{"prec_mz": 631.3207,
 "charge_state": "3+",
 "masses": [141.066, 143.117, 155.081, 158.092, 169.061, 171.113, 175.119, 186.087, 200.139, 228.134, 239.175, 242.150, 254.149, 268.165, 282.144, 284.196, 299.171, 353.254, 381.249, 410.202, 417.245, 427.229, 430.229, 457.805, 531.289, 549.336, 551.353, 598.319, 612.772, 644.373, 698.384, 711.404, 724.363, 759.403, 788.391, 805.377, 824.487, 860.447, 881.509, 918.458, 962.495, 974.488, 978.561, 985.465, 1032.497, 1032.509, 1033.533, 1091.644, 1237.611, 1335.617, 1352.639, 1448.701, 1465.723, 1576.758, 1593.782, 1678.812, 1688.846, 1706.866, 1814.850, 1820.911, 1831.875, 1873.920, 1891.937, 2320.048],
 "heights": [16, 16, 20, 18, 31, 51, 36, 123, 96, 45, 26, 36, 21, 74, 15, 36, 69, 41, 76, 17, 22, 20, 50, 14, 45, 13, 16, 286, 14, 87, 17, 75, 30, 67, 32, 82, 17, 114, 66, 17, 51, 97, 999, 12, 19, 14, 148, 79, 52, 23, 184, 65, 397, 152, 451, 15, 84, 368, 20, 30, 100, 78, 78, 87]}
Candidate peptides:
1. ANLQIDQINTDLNLER + a sodium ion in place of a proton (+21.982 Da) (site open) 90%
Taxon: Homo sapiens
Annotated peaks: 158.092: a2, 169.061: b2-NH3, 175.119: y1, 186.087: b2, 200.139: internal NL-CO, 228.134: internal NL, 242.150: internal LQ, 282.144: b3-NH3, 299.171: b3, 410.202: b4-NH3, 417.245: y3, 427.229: b4, 531.289: y4, 644.373: y5, 724.363: y12-H2O++, 759.403: y6, 788.391: y13-H2O++, 805.377: b7, 860.447: y7, 918.458: b8, 974.488: y8, 1032.509: b9, 1335.617: y11-NH3, 1352.639: y11, 1448.701: y12-NH3, 1465.723: y12, 1576.758: y13-NH3, 1593.782: y13, 1688.846: y14-H2O, 1706.866: y14, 1820.911: y15, 1891.937: p

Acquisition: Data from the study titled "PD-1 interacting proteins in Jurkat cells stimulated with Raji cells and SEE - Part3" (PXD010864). The sample was sourced from Homo sapiens. Sample conditions: strain: Jurkat T cells with Raji B cells; material: cell lysate; extract: Strep-Tactin affinity purification of PD-1 complexes. Enzyme used for proteolysis: trypsin. MS used: Orbitrap Fusion Lumos. Multiply charged fragments may be listed at their singly charged m/z, since the data were charge-deconvoluted.